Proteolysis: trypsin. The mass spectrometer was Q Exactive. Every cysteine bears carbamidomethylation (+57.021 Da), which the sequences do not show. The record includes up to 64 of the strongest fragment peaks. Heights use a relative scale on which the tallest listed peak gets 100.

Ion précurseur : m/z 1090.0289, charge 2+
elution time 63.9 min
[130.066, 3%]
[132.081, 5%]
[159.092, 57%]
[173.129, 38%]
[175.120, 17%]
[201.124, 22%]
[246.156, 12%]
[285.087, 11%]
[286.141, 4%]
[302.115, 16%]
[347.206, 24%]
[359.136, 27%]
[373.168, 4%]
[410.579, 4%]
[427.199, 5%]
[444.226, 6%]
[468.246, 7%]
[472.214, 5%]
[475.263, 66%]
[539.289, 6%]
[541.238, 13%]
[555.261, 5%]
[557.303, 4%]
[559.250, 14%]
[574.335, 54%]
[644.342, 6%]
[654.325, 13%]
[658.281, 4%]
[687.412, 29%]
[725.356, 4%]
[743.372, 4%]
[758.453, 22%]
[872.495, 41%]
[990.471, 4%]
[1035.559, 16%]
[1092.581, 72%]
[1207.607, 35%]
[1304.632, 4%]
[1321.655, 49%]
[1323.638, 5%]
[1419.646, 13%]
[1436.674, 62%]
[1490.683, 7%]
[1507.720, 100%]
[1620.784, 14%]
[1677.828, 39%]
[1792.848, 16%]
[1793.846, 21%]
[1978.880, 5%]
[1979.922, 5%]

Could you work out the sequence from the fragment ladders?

From precursor m/z 1090.0289 and charge 2+, the neutral mass comes to 2178.043 Da.

y series | from C-terminus | start H2O + H+ (19.018):
y1 175.120: +156.102 = R
y2 246.156: +71.036 = A
y3 347.206: +101.050 = T
y4 475.263: +128.057 = Q
y5 574.335: +99.072 = V
y6 687.412: +113.077 = L/I
y7 758.453: +71.041 = A
y8 872.495: +114.042 = N
y9 1035.559: +163.064 = Y
y10 1092.581: +57.022 = G
y11 1207.607: +115.026 = D
y12 1321.655: +114.048 = N
y13 1436.674: +115.019 = D
y14 1507.720: +71.046 = A
y15 1620.784: +113.064 = L/I
y17 1792.848: +172.064 = possibly D + G
From the end of the y ladder to the whole peptide (MH+): 386.20 = an unresolved gap

b fragments, read from the N-terminus, starting with one proton (1.007):
b2 201.124: +200.117 = possibly L/I + S, or T + V
b? 559.250: +358.126 = an unresolved gap
b? 743.372: +184.122 = possibly A + L/I

b 201.124 plus y 1792.848 differs from the neutral mass plus two protons by 186.09 = W

Combined: <gap 200.117>W<gap 172.064>LADNDGYNALVQTAR. These steps give only the mass of each gap. L = Leu or Ile.

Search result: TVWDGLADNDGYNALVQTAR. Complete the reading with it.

- TV: calculated 200.116, observed 200.117
- DG: calculated 172.048, observed 172.064
The whole peptide comes to 2178.034 Da, against 2178.043 measured.

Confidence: 99%
Fragment ions: 1507.720 is y14 | 1092.581 is y10 | 475.263 is y4 | 1436.674 is y13 | 159.092 is imm(W) | 574.335 is y5 | 1321.655 is y12 | 872.495 is y8 | 1677.828 is y16 | 173.129 is a2 | 1207.607 is y11 | 687.412 is y6 | 359.136 is internal-WDG | 347.206 is y3 | 758.453 is y7 | 201.124 is b2 | 1793.846 is y17 13C | 175.120 is y1 | 302.115 is internal-WD | 1792.848 is y17 | 1035.559 is y9 | 559.250 is b5 | 1620.784 is y15 | 654.325 is b6-H2O | 541.238 is b5-H2O | 1419.646 is y13-NH3 | 246.156 is y2 | 1490.683 is y14-NH3 | 743.372 is b7 | 725.356 is b7-H2O | 286.141 is internal-DGL | 1304.632 is y12-NH3 | 557.303 is y5-NH3